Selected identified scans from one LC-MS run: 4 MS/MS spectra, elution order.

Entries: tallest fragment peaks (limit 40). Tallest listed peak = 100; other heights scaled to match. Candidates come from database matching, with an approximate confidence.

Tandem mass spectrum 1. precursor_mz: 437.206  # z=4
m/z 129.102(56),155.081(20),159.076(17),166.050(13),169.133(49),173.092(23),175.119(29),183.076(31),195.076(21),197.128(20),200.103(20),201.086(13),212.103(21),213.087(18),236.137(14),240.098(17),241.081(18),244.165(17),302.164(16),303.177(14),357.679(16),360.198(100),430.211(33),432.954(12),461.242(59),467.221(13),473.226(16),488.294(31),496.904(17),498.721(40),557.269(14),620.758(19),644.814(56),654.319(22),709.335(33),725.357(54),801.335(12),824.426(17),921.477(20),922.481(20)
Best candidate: QEAEGVREDEDKGQR (very strong)
Peak identities: 175.12: y1, 303.18: y2, 360.20: y3, 488.29: y4, 302.16: y5^2, 644.81: y11^2, 430.21: y11^3, 709.34: y12^2, 473.23: y12^3, 496.90: y13^3, 236.14: y4-NH3^2, 357.68: y6-H2O^2, 240.10: b2-H2O, 241.08: b2-NH3, 498.72: b9-H2O^2, 620.76: b11-H2O^2, 173.09: int EA-CO, 183.08: int EA-H2O, 201.09: int EA

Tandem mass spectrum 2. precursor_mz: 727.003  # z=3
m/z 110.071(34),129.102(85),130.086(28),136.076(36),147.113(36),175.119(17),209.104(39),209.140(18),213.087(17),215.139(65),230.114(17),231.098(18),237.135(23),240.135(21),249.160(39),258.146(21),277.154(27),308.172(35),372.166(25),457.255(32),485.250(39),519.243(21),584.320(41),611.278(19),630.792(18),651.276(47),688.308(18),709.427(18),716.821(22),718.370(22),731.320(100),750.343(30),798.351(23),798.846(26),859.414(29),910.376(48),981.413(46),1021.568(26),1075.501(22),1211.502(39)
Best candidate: LYAHVYGN(+0.98)GQSEKPDENEK (very strong)
Peak identities: 147.11: y1, 519.24: y4, 731.32: y6, 859.41: y7, 1075.50: y9, 630.79: y11^2, 688.31: y12^2, 716.82: y13^2, 798.35: y14^2, 611.28: y16^3, 277.15: b2, 485.25: b4, 584.32: b5, 129.10: y1-H2O, 130.09: y1-NH3, 258.15: y2-H2O, 249.16: a2, 457.26: a4, 209.10: int AH, 209.14: int HV-CO, 213.09: int PD, 237.14: int HV, 308.17: int AHV, 372.17: int YAH, 110.07: imm. H, 136.08: imm. Y, 798.85: y14^2 iso1

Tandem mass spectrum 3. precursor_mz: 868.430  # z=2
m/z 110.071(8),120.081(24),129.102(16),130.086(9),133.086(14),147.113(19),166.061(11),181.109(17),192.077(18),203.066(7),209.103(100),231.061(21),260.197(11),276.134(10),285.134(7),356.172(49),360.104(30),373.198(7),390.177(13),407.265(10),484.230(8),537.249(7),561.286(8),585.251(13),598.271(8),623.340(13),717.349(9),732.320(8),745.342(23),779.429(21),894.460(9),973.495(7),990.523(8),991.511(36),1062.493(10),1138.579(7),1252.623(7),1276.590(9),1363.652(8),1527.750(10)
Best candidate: AHFQNFPN(+0.98)GVTDFIK (very strong)
Peak identities: 147.11: y1, 260.20: y2, 407.27: y3, 623.34: y5, 779.43: y7, 894.46: y8, 991.51: y9, 1138.58: y10, 1252.62: y11, 1527.75: y13, 209.10: b2, 356.17: b3, 484.23: b4, 598.27: b5, 745.34: b6, 129.10: y1-H2O, 130.09: y1-NH3, 973.50: y9-H2O, 1363.65: y12-NH3, 181.11: a2, 717.35: a6, 276.13: int FQ, 285.13: int HF, 390.18: int FQN, 537.25: int FQNF, 585.25: int PN(+0.98)GVTD, 110.07: imm. H, 120.08: imm. F

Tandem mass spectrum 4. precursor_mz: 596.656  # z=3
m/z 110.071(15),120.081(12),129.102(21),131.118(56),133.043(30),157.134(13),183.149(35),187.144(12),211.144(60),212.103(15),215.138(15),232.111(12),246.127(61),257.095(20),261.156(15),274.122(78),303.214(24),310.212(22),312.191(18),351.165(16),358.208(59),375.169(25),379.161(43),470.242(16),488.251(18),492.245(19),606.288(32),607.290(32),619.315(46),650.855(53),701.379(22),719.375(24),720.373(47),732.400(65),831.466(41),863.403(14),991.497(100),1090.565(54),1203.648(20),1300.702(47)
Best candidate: LC(+57.02)ITPLVC(+57.02)VLNSDRK (very strong)
Peak identities: 303.21: y2, 619.32: y5, 732.40: y6, 831.47: y7, 991.50: y8, 1090.57: y9, 1203.65: y10, 1300.70: y11, 650.86: y11^2, 701.38: y12^2, 274.12: b2, 488.25: b4, 129.10: y1-H2O, 470.24: b4-H2O, 246.13: a2, 183.15: int PL-CO, 187.14: int IT-CO, 211.14: int PL, 215.14: int IT, 310.21: int PLV, 312.19: int ITP, 375.17: int C(+57.02)IT, 133.04: imm. C(cam)

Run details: Origin (species): Homo sapiens. Conditions of this sample: clinical group: histologically normal; time: adult; material: CD8+ T cells; extract: SDS-PAGE gel protein fractionation; method: gel fractionation, LTQ Orbitrap Elite; fraction: 09. The proteins underwent trypsin digestion. Acquired with HCD fragmentation.